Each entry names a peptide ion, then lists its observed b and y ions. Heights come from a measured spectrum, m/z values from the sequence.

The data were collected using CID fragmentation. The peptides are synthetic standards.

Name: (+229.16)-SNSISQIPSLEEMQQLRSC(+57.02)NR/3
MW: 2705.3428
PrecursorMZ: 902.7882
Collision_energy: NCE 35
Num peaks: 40
289.162 2 y2
317.202 5 b1
403.208 5 y6(2+)
431.245 12 b2
449.193 5 y3
518.277 28 b3
531.267 7 y8(2+)
536.225 21 y4
596.787 47 y9(2+)
631.361 35 b4
661.309 42 y10(2+)
692.326 7 y5
718.393 19 b5
725.830 7 y11(2+)
782.372 9 y12(2+)
805.410 9 y6
825.888 23 y13(2+)
846.452 79 b6
874.414 100 y14(2+)
930.956 14 y15(2+)
933.468 5 y7
959.536 93 b7
994.986 23 y16(2+)
1038.502 72 y17(2+)
1056.589 7 b8
1061.527 9 y8
1086.070 16 b17(2+)
1095.044 26 y18(2+)
1129.586 14 b18(2+)
1138.560 28 y19(2+)
1143.621 7 b9
1192.567 5 y9
1195.581 42 y20(2+)
1209.601 7 b19(2+)
1256.705 9 b10
1266.623 42 b20(2+)
1321.610 5 y10
1385.747 12 b11
1514.790 9 b12
1650.769 7 y13

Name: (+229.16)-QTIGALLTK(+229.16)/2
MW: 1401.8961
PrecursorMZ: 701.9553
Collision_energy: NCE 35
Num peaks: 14
358.229 41 b1
376.276 36 y1
459.276 40 b2
477.323 58 y2
572.361 47 b3
590.407 48 y3
629.382 40 b4
774.529 18 y5
813.503 49 b6
831.550 100 y6
926.587 37 b7
944.634 37 y7
1027.635 22 b8
1045.682 63 y8

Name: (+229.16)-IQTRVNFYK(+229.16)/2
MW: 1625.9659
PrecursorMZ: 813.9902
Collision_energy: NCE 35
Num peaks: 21
343.254 43 b1
364.734 2 b4(2+)
376.276 100 y1
471.313 41 b2
528.314 8 y6(2+)
539.339 73 y2
544.824 20 b7(2+)
572.361 12 b3
578.837 14 y7(2+)
626.356 31 b8(2+)
642.867 22 y8(2+)
686.407 82 y3
728.462 82 b4
827.530 16 b5
899.519 73 y5
941.573 39 b6
1055.620 20 y6
1088.641 41 b7
1156.668 35 y7
1251.705 98 b8
1284.726 69 y8

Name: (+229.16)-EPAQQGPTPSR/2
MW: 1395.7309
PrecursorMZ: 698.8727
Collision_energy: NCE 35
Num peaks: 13
359.213 45 b1
456.266 2 b2
527.303 4 b3
557.304 3 y5
614.326 9 y6
655.361 8 b4
742.384 5 y7
783.420 12 b5
840.441 6 b6
870.443 4 y8
941.480 3 y9
1038.542 100 b8
1222.627 3 b10

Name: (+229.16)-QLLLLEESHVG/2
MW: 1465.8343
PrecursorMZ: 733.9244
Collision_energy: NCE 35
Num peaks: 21
312.167 2 y3
358.229 3 b1
399.199 3 y4
471.313 4 b2
498.772 1 y9(2+)
528.241 3 y5
555.314 1 y10(2+)
584.397 16 b3
646.874 75 b9(2+)
657.284 4 y6
696.408 100 b10(2+)
697.481 34 b4
770.368 2 y7
810.565 11 b5
883.452 2 y8
939.608 9 b6
996.536 1 y9
1068.650 14 b7
1109.620 1 y10
1155.682 19 b8
1292.741 1 b9

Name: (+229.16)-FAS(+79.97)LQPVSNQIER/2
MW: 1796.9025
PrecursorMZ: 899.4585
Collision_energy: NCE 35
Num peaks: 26
304.162 2 y2
377.239 14 b1
417.246 3 y3
448.276 13 b2
535.783 3 y9(2+)
545.304 9 y4
615.274 3 b3
659.347 14 y5
675.824 2 y11(2+)
711.343 9 y12(2+)
728.358 7 b4
746.379 24 y6
845.448 9 y7
856.417 69 b5
942.500 100 y8
953.469 1 b6
1052.538 16 b7
1070.559 18 y9
1139.570 4 b8
1183.643 36 y10
1253.613 9 b9
1350.641 4 y11
1381.672 1 b10
1421.678 8 y12
1494.755 3 b11
1623.798 11 b12

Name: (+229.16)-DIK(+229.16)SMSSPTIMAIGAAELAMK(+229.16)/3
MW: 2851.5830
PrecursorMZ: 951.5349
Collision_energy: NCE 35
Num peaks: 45
345.197 11 b1
346.222 2 y4(2+)
376.276 24 y1
408.273 1 b3(2+)
507.316 21 y2
560.825 10 b6(2+)
566.833 1 y9(2+)
578.353 31 y3
602.352 2 y10(2+)
604.341 4 b7(2+)
691.437 20 y4
703.392 12 b9(2+)
724.414 5 y12(2+)
759.934 37 b10(2+)
774.938 7 y13(2+)
815.539 5 b3
820.480 38 y5
823.465 5 y14(2+)
825.454 42 b11(2+)
860.973 100 b12(2+)
866.981 3 y15(2+)
891.517 27 y6
902.571 7 b4
910.497 8 y16(2+)
917.515 71 b13(2+)
962.554 11 y7
976.017 4 y17(2+)
981.544 35 b15(2+)
1017.062 33 b16(2+)
1019.576 43 y8
1033.612 2 b5
1081.584 57 b17(2+)
1120.644 7 b6
1132.660 8 y9
1138.126 49 b18(2+)
1173.644 60 b19(2+)
1198.162 8 y19(2+)
1203.697 10 y10
1207.676 5 b7
1239.165 23 b20(2+)
1254.704 6 y20(2+)
1334.737 8 y11
1405.776 3 b9
1518.860 1 b10
1645.922 1 y14

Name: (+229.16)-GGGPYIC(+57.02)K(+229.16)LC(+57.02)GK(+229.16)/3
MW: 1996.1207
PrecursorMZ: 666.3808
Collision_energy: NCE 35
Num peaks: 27
188.642 1 y1(2+)
287.192 5 b1
297.168 1 y3(2+)
344.213 9 b2
376.276 24 y1
401.235 14 b3
433.297 33 y2
498.287 3 b4
532.339 27 y5(2+)
593.328 66 y3
612.354 100 y6(2+)
646.365 72 b8(2+)
661.351 3 b5
702.907 50 b9(2+)
706.412 44 y4
750.428 5 y8(2+)
774.435 29 b6
782.923 43 b10(2+)
798.954 25 y9(2+)
811.433 26 b11(2+)
827.465 20 y10(2+)
855.975 29 y11(2+)
934.465 10 b7
1063.670 7 y5
1223.700 9 y6
1336.785 1 y7
1404.807 2 b9

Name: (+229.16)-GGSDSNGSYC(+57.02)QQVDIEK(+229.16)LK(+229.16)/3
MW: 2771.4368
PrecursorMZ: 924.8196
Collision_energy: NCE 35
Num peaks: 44
287.192 2 b1
344.213 3 b2
376.276 39 y1
423.812 18 y3(2+)
431.245 6 b3
488.334 8 y4(2+)
489.360 21 y2
544.876 100 y5(2+)
546.272 74 b4
602.389 21 y6(2+)
633.304 10 b5
651.924 9 y7(2+)
715.953 10 y8(2+)
747.347 21 b6
779.982 7 y9(2+)
804.369 13 b7
846.618 34 y3
859.997 16 y10(2+)
891.401 33 b8
941.529 8 y11(2+)
975.660 37 y4
985.045 4 y12(2+)
1013.556 19 y13(2+)
1054.464 35 b9
1070.577 9 y14(2+)
1088.744 27 y5
1114.093 98 y15(2+)
1142.549 42 b17(2+)
1171.607 4 y16(2+)
1199.091 40 b18(2+)
1203.771 60 y6
1214.495 22 b10
1215.123 17 y17(2+)
1243.634 6 y18(2+)
1302.840 22 y7
1342.553 12 b11
1430.898 6 y8
1470.612 9 b12
1558.957 1 y9
1569.680 6 b13
1684.707 29 b14
1718.988 2 y10
1797.791 3 b15
1926.834 6 b16